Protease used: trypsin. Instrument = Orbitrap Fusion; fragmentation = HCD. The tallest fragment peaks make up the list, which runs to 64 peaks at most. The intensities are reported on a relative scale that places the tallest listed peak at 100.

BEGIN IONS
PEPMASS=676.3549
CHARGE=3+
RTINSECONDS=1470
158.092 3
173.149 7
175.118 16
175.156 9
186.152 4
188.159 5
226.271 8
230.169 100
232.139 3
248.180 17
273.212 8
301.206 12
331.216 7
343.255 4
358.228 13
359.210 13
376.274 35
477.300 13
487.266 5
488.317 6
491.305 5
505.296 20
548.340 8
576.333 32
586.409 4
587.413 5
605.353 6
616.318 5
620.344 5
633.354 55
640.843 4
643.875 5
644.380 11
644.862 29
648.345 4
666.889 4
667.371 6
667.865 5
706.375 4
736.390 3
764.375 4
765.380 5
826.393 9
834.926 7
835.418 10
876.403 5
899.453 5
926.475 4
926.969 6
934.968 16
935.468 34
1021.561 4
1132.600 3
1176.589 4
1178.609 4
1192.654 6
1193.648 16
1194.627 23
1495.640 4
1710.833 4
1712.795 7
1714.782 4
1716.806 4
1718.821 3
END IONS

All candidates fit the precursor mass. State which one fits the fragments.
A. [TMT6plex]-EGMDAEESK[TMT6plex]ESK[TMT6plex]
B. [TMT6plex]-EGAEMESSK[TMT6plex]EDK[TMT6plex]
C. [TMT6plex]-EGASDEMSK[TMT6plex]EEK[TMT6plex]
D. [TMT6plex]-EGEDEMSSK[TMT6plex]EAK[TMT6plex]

Option B. Matching the b and y ions to the spectrum gives 4 for A, 11 for B, 6 for C and 4 for D.

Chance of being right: 0.99
Fragment annotation:
| m/z | ion |
|---|---|
| 230.169 | whole tag |
| 331.216 | a1 |
| 359.210 | b1 |
| 376.274 | y1 |
| 487.266 | b3 |
| 491.305 | y2 |
| 576.333 | y6^2+ |
| 616.318 | b4 |
| 620.344 | y3 |
| 706.375 | y8^2+ |
| 826.393 | b11^2+ |
| 834.926 | y11^2+ |
| 876.403 | b6 |